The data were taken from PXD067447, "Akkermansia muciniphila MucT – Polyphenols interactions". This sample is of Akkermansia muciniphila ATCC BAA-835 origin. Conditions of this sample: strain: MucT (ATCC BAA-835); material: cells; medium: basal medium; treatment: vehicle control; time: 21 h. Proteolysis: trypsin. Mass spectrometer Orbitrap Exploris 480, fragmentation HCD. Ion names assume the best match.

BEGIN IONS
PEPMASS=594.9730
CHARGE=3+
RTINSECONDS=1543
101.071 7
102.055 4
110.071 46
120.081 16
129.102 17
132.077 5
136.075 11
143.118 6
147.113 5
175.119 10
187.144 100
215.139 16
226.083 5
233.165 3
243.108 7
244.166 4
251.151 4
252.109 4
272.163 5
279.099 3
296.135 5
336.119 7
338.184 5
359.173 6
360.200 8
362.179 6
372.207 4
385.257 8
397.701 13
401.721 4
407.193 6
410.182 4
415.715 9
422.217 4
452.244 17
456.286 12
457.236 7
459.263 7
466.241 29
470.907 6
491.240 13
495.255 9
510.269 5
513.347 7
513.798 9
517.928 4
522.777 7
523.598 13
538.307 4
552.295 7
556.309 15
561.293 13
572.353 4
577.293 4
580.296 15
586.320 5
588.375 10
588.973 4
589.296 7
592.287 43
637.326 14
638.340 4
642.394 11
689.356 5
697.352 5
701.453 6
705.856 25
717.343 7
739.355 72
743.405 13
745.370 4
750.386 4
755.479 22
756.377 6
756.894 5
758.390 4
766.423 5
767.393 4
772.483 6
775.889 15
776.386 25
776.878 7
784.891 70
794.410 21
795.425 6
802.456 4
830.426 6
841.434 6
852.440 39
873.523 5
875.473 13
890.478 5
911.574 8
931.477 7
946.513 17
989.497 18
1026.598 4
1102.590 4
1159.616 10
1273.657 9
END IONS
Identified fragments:
y1 175.119
y3 360.200
y4 491.240
y5 592.287
y6 739.355
y7 852.440
y8 989.497
y8(2+) 495.255
y9 1102.590
y10 1159.616
y11 1273.657
y11(2+) 637.326
y12(2+) 705.856
y13(2+) 756.377
y14(2+) 784.891
y14(3+) 523.598
y15(2+) 841.434
y15(3+) 561.293
b2 215.139
b3 272.163
b5 510.269
b8 794.410
b9 931.477
b9(2+) 466.241
b10(2+) 522.777
y12-NH3(2+) 697.352
y14-H2O(2+) 775.889
y14-NH3(2+) 776.386
b9-H2O(2+) 457.236
a2 187.144
a3 244.166
a8 766.423
precursor-H2O(3+) 588.973
precursor-NH3(3+) 589.296
internal LH 251.151
internal HN 252.109
internal GTH 296.135
internal GTHN 410.182
internal HNGL 422.217
imm. Q 101.071
imm. H 110.071
imm. F 120.081
Putative IDs:
1) TLGTHNGLHLFTMGQR (99%)
Modifications: none; Chemical formula: C77H123N25O22S; Share of listed intensity explained: 63%; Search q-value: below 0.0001; Precursor neutral mass: 1781.897 Da; Stretches of unproven order: G14-Q15